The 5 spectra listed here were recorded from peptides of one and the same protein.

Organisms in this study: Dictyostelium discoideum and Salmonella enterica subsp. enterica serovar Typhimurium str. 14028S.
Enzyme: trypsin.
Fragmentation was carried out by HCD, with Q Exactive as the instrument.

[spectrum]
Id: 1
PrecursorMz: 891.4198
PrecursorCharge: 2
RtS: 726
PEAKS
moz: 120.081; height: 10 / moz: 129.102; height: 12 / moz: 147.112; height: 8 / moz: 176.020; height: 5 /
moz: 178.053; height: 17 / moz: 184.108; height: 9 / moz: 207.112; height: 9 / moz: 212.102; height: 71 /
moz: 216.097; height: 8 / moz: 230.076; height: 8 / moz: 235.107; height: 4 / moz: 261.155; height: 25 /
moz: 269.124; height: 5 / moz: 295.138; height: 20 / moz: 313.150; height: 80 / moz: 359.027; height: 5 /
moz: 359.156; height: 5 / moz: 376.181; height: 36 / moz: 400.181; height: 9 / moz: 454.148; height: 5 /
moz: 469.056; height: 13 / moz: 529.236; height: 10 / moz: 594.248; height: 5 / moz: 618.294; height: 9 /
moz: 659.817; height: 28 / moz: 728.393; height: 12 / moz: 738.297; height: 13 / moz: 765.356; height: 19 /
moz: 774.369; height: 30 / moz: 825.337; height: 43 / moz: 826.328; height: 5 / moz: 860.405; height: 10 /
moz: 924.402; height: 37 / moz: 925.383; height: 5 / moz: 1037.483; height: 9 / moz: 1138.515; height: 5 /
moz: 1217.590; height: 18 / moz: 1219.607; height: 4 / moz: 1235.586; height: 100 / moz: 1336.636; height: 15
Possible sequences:
  FSPNTPTIVSGSW[+31.9898]DNK - 90%
Annotation: 120.081 immonium F | 129.102 y(1)-H2O | 147.112 y(1) | 184.108 int. PN-CO | 207.112 a(2) | 212.102 int. PN | 216.097 int. NT | 230.076 int. DN | 235.107 b(2) | 261.155 y(2) | 295.138 int. PNT-H2O | 313.150 int. PNT | 359.156 y(3)-NH3 | 376.181 y(3) | 400.181 int. SPNT | 529.236 b(5)-H2O | 594.248 y(4) | 618.294 y(11)²⁺ | 659.817 y(12)-H2O²⁺ | 738.297 y(6) | 765.356 y(14)-H2O²⁺ | 774.369 y(14)²⁺ | 825.337 y(7) | 924.402 y(8) | 1037.483 y(9) | 1217.590 y(11)-H2O | 1235.586 y(11) | 1336.636 y(12)

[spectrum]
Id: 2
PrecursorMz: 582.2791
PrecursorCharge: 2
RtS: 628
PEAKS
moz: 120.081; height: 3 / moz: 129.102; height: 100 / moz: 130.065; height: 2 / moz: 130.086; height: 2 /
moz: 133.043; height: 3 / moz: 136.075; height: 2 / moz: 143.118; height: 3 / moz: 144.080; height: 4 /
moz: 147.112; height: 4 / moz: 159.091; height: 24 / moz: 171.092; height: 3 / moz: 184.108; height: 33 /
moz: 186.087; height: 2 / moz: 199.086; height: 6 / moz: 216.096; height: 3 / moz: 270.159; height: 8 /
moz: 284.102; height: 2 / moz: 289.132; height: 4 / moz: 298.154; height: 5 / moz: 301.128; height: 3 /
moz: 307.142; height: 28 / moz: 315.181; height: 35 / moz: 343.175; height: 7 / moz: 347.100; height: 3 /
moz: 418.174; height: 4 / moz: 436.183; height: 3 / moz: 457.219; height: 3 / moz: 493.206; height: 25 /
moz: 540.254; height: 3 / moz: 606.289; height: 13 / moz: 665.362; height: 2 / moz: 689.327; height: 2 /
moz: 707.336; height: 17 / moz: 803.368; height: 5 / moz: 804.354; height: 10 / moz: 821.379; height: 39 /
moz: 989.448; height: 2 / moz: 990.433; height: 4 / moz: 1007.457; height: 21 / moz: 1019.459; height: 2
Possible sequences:
  [+57.0215]-VWNTLGEC[+57.0215]K - 85%
Annotation: 129.102 a(1) | 130.086 y(1)-NH3 | 133.043 immonium C(cam) | 147.112 y(1) | 159.091 immonium W | 216.096 int. NT | 289.132 y(2)-H2O | 301.128 int. WN | 307.142 y(2) | 315.181 a(2) | 343.175 b(2) | 347.100 int. GEC[+57.0215] | 418.174 y(3)-H2O | 436.183 y(3) | 457.219 b(3) | 493.206 y(4) | 540.254 b(4)-H2O | 606.289 y(5) | 689.327 y(6)-H2O | 707.336 y(6) | 803.368 y(7)-H2O | 804.354 y(7)-NH3 | 821.379 y(7) | 989.448 y(8)-H2O | 990.433 y(8)-NH3 | 1007.457 y(8)

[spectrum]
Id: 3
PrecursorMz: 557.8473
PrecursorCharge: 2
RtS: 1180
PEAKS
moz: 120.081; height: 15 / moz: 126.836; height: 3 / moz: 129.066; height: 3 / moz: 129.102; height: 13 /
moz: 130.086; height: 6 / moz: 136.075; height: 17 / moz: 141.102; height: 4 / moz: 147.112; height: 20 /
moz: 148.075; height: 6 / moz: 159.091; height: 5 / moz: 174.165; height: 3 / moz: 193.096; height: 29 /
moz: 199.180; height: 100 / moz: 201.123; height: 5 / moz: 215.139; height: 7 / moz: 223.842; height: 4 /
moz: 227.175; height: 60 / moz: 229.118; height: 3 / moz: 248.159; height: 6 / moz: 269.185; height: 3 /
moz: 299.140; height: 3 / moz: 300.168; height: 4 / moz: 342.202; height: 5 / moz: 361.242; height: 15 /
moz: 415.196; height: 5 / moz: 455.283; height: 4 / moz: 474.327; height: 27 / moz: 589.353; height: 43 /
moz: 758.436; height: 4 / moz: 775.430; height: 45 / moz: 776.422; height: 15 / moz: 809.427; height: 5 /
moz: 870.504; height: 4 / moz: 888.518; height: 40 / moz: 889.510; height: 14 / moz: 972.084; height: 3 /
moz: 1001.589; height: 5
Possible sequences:
  IIIWDLLTK - 99%
Annotation: 129.102 y(1)-H2O | 130.086 y(1)-NH3 | 147.112 y(1) | 159.091 immonium W | 199.180 a(2) | 201.123 int. DL-CO | 215.139 int. LT | 227.175 b(2) | 229.118 int. DL | 248.159 y(2) | 300.168 int. IW | 342.202 int. DLL | 361.242 y(3) | 415.196 int. IWD | 474.327 y(4) | 589.353 y(5) | 775.430 y(6) | 870.504 y(7)-H2O | 888.518 y(7) | 1001.589 y(8)

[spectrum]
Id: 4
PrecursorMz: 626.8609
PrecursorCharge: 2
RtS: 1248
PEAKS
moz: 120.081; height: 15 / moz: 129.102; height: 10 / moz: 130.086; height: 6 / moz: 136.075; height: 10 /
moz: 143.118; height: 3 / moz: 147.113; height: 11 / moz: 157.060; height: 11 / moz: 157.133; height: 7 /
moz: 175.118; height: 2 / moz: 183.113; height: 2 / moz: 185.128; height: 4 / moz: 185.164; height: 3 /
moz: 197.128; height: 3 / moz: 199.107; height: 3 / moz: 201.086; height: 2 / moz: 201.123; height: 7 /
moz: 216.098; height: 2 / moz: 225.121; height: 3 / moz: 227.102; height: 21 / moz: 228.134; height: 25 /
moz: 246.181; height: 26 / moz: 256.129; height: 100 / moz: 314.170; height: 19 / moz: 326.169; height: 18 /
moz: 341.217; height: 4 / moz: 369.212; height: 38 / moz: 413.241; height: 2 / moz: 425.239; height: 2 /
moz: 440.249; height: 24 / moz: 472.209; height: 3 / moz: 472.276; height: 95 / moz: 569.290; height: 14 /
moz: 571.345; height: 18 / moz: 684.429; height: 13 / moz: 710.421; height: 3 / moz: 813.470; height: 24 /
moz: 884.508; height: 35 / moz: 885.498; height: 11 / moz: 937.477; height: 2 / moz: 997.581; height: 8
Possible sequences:
  [+27.9949]-QVLAEIVPEVK - 90%
Annotation: 129.102 y(1)-H2O | 130.086 y(1)-NH3 | 147.113 y(1) | 157.060 b(1) | 157.133 int. LA-CO | 185.128 int. LA | 197.128 int. VP | 199.107 int. PE-CO | 201.086 int. AE | 227.102 int. PE | 228.134 a(2) | 246.181 y(2) | 256.129 b(2) | 314.170 int. LAE | 326.169 int. VPE | 341.217 a(3) | 369.212 b(3) | 413.241 int. VLAE | 425.239 int. VPEV | 440.249 b(4) | 472.276 y(4) | 569.290 b(5) | 571.345 y(5) | 684.429 y(6) | 813.470 y(7) | 884.508 y(8)

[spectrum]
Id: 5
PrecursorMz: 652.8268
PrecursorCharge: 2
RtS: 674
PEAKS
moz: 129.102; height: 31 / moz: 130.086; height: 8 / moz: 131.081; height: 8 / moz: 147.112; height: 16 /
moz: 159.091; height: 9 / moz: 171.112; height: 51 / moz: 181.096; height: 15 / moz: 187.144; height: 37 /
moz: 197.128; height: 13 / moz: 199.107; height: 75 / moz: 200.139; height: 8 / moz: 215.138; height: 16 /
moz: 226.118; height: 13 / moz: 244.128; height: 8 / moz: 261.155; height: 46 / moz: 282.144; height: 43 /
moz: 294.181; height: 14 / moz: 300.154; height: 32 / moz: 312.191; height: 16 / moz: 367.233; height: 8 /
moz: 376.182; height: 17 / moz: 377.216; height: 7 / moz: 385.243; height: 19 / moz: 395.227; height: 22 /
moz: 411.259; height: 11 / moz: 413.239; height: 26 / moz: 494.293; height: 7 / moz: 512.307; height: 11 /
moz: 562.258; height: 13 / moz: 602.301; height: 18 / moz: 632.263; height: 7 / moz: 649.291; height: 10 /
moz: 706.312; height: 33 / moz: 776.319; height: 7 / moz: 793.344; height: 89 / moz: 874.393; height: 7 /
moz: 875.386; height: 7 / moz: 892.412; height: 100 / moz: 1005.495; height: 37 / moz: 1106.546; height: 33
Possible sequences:
  TPTIVSGSWDNK - 99%
Annotation: 129.102 y(1)-H2O | 130.086 y(1)-NH3 | 147.112 y(1) | 159.091 immonium W | 171.112 a(2) | 181.096 b(2)-H2O | 187.144 int. TI-CO | 197.128 int. TI-H2O | 199.107 b(2) | 215.138 int. TI | 244.128 y(2)-NH3 | 261.155 y(2) | 282.144 b(3)-H2O | 294.181 int. PTI-H2O | 300.154 b(3) | 312.191 int. PTI | 376.182 y(3) | 385.243 a(4) | 395.227 b(4)-H2O | 411.259 int. PTIV | 413.239 b(4) | 494.293 b(5)-H2O | 512.307 b(5) | 562.258 y(4) | 602.301 y(11)²⁺ | 632.263 y(5)-NH3 | 649.291 y(5) | 706.312 y(6) | 776.319 y(7)-NH3 | 793.344 y(7) | 875.386 y(8)-NH3 | 892.412 y(8) | 1005.495 y(9) | 1106.546 y(10)

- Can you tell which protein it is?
  Small ribosomal subunit protein RACK1 (gpbB, P46800, Dictyostelium discoideum).

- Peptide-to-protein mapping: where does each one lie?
  VWNTLGECK (138-146), FSPNTPTIVSGSWDNK (164-179), TPTIVSGSWDNK (168-179), IIIWDLLTK (262-270), QVLAEIVPEVK (271-281).

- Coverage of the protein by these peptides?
  Covered residues: 45/329 (14%).